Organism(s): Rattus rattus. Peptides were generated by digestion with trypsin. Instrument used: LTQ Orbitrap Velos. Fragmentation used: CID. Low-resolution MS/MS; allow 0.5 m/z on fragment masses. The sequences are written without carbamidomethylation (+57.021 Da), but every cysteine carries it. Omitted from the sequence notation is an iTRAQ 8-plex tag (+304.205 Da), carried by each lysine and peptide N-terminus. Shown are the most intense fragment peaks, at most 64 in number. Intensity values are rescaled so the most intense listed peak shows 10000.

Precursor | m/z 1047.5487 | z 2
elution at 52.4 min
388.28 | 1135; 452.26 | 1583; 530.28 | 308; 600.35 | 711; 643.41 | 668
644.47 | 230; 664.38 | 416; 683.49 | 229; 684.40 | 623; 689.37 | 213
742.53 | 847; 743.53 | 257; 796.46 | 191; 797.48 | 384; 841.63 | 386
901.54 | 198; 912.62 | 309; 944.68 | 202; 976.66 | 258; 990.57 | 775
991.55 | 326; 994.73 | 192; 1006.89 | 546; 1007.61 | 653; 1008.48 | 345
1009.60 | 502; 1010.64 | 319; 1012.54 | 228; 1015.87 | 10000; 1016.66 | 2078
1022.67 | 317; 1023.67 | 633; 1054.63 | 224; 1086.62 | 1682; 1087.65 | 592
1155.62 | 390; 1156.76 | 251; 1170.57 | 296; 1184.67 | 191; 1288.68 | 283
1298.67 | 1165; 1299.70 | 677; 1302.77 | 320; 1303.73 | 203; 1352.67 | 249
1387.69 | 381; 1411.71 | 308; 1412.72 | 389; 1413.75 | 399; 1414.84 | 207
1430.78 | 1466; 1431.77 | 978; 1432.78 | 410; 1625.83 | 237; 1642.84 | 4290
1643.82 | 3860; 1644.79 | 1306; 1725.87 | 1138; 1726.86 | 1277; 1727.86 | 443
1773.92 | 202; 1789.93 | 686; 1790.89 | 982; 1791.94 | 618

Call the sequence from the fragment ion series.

Precursor (2+) at m/z 1047.5487: neutral mass 2093.083 Da.

Starting from water plus a proton (19.018), the y series reads from the C-terminus:
y 530.28: +511.26 = a gap that this step does not resolve
y 643.41: +113.13 = L/I
y 742.53: +99.12 = V
y 841.63: +99.10 = V
y 912.62: +70.99 = A
y 1155.62: +243.00 = a gap, perhaps D + Q, or E + N, or G + W, or R + S
y 1302.77: +147.15 = F
y 1430.78: +128.01 = Q
y 1642.84: +212.06 = a gap, perhaps D + P, or L/I + V
Difference between MH+ and the last y ion: 451.25 = perhaps F, or M(+15.99), after taking off the terminal +304.21

With a proton (1.007) as the starting point, the b ladder from the N-terminus reads:
b1 452.26: +451.25 = perhaps F, or M(+15.99), after taking off the terminal +304.21
b3 664.38: +212.12 = a gap, perhaps D + P, or L/I + V
b 1054.63: +390.25 = a gap that this step does not resolve
b 1352.67: +298.04 = a gap that this step does not resolve

From b 1054.63, y 1155.62 and the neutral mass: 115.15 = D
From b 1054.63, y 912.62 and the neutral mass: 127.85 = Q

What the steps support is [451.25 Da][212.12 Da]QFDQAVVL[511.26 Da]; they leave the rest open. L is written for L/I.

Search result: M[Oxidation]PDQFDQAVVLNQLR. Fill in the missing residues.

Gap 451.25 -> [iTRAQ8plex]-M[Oxidation] (451.241)
Gap 212.12 -> PD (212.080)
Gap 511.26 -> NQLR (511.287)
The peptide's calculated mass is 2093.088 Da.

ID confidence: secure
Fragment matches: 452.26 = b1 | 530.28 = y4 | 643.41 = y5 | 644.47 = y5 isotope | 664.38 = b3 | 742.53 = y6 | 743.53 = y6 isotope | 841.63 = y7 | 912.62 = y8 | 1022.67 = y9-H2O | 1023.67 = y9-NH3 | 1054.63 = b6 | 1155.62 = y10 | 1156.76 = y10 isotope | 1302.77 = y11 | 1303.73 = y11 isotope | 1352.67 = b9 | 1412.72 = y12-H2O | 1413.75 = y12-NH3 | 1414.84 = y12-NH3 isotope | 1430.78 = y12 | 1431.77 = y12 isotope | 1625.83 = y14-NH3 | 1642.84 = y14 | 1643.82 = y14 isotope | 1789.93 = b13-NH3